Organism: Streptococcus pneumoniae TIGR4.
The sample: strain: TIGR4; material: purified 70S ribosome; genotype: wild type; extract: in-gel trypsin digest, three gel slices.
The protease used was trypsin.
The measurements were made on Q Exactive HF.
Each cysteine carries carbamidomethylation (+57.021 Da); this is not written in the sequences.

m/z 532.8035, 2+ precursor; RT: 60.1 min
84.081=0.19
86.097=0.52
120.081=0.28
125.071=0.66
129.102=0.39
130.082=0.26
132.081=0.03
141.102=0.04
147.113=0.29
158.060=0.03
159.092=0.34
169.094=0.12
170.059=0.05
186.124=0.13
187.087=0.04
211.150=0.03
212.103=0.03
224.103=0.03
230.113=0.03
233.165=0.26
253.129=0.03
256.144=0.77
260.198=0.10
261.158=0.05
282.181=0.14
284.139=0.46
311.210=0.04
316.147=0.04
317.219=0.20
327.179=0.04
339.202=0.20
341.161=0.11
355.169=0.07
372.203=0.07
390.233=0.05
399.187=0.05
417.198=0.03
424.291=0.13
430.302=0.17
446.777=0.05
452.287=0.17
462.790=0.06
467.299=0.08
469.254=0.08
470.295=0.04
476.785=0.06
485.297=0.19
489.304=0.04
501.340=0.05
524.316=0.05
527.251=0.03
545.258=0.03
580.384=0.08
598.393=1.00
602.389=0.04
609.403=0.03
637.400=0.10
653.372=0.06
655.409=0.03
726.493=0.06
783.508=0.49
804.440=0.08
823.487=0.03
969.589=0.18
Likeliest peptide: IFSDLTQIK
P(correct): 0.99
Error: +1.0 ppm
Share of listed intensity explained: 23%
Bond coverage: 5 of 8
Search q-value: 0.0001
Protein: ATP synthase subunit delta (atpH, P0A2Z4)
Location: 29-37
Species: Streptococcus pneumoniae
Measured neutral mass: 1063.592 Da
Order not fixed by the main ion series: I1-F2, S3-D4, T6-Q7
Annotated peaks: 84.081 [imm. K-NH3] | 86.097 [imm. L/I] | 120.081 [imm. F] | 129.102 [y1-H2O] | 147.113 [y1] | 233.165 [a2] | 260.198 [y2] | 261.158 [b2] | 489.304 [y4] | 602.389 [y5] | 804.440 [y7]